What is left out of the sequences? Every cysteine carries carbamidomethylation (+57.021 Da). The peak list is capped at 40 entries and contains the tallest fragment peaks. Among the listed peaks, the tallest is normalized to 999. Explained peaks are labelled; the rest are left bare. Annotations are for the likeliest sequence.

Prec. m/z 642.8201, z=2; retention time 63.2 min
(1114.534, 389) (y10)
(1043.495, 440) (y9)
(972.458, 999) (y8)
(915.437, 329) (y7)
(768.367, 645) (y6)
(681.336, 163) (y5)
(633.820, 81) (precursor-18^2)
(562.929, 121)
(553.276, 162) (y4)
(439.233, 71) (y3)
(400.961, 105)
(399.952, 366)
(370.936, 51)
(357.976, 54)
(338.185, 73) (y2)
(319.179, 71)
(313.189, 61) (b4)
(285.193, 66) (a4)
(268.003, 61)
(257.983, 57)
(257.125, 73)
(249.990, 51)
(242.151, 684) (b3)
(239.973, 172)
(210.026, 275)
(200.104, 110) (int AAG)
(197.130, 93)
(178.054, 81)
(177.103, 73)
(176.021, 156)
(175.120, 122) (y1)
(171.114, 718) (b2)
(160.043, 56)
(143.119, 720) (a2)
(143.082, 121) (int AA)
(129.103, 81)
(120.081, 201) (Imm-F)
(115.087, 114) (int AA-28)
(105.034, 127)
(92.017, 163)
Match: GIAAGFSQNTYR [99%]
Mods: none
Molecular formula: C56H85N17O18
Precursor mass error: -0.2 ppm
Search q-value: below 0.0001
Neutral mass: 1283.626 Da
Order not shown by the fragments: G1-I2

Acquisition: The digestion used trypsin. Run on Q Exactive.